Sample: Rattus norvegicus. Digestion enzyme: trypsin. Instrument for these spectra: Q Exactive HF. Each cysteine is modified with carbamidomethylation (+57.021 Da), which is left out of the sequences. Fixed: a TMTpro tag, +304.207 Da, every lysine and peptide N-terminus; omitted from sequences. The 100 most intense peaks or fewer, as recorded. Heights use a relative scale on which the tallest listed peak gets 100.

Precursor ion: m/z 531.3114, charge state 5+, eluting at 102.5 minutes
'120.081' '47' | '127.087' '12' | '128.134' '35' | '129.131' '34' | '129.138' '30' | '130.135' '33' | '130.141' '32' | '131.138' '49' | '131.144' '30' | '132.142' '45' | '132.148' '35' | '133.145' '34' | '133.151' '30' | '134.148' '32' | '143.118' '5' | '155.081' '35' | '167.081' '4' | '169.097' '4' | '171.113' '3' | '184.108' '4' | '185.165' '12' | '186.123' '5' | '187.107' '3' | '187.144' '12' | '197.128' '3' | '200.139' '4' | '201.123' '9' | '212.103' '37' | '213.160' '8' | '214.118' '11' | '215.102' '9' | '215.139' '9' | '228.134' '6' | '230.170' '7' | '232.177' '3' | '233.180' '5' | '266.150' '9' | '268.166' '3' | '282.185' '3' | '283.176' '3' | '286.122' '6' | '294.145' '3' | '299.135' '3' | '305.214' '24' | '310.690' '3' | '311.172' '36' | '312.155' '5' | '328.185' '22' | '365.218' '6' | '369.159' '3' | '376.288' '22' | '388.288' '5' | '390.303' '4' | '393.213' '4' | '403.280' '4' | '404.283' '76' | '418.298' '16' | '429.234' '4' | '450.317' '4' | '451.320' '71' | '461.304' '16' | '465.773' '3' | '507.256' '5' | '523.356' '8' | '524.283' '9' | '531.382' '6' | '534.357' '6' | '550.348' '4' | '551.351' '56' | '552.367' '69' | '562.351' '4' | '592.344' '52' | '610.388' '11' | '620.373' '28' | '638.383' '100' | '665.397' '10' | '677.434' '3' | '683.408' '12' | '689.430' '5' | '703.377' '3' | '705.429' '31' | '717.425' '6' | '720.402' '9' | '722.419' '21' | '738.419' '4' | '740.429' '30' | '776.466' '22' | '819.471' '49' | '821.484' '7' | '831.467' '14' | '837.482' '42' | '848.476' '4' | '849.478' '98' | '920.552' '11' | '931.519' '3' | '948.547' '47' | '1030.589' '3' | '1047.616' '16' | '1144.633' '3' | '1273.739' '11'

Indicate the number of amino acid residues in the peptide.
19 amino acid residues.

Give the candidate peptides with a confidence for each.
VFSPNVVNLTLVDLPGMTK - secure

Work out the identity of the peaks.
120.08 (immonium F), 127.09 (internal PG-CO), 128.13 (reporter), 129.13 (reporter), 129.14 (reporter), 130.14 (reporter), 130.14 (reporter), 131.14 (reporter), 131.14 (reporter), 132.14 (reporter), 132.15 (reporter), 133.15 (reporter), 133.15 (reporter), 134.15 (reporter), 155.08 (internal PG), 184.11 (internal PN-CO), 185.17 (internal LV-CO), 186.12 (internal NV-CO), 187.11 (internal VD-CO), 187.14 (internal LT-CO), 197.13 (internal LT-H2O), 200.14 (internal NL-CO), 212.10 (internal PN), 213.16 (internal LV), 214.12 (internal NV), 215.10 (internal VD), 215.14 (internal LT), 228.13 (internal NL), 268.17 (internal LPG), 286.12 (internal PGM), 299.14 (internal SPN), 305.21 (intact tag), 311.17 (internal PNV), 328.19 (internal LVD), 376.29 (a1), 404.28 (b1), 429.23 (internal TLVD), 451.32 (y1), 523.36 (a2), 524.28 (internal PNVVN), 534.36 (y2-H2O), 551.35 (b2), 552.37 (y2), 610.39 (a3), 620.37 (b3-H2O), 638.38 (b3), 665.40 (y3-H2O), 683.41 (y3), 717.43 (b4-H2O), 722.42 (y4-H2O), 740.43 (y4), 819.47 (y5-H2O), 821.48 (a5), 831.47 (b5-H2O), 837.48 (y5), 849.48 (b5), 920.55 (a6), 931.52 (b6-NH3), 948.55 (b6), 1030.59 (b7-NH3), 1047.62 (b7), 1144.63 (b8-NH3)

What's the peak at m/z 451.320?
The signal at m/z 451.320 is annotated y1: the last residue (K), charge 1+.

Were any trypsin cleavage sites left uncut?
There are none.

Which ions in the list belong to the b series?
b1, b2, b3, b5, b6 and b7.

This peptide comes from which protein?
Dynamin-1-like protein (Dnm1l, O35303), residues 147 to 165.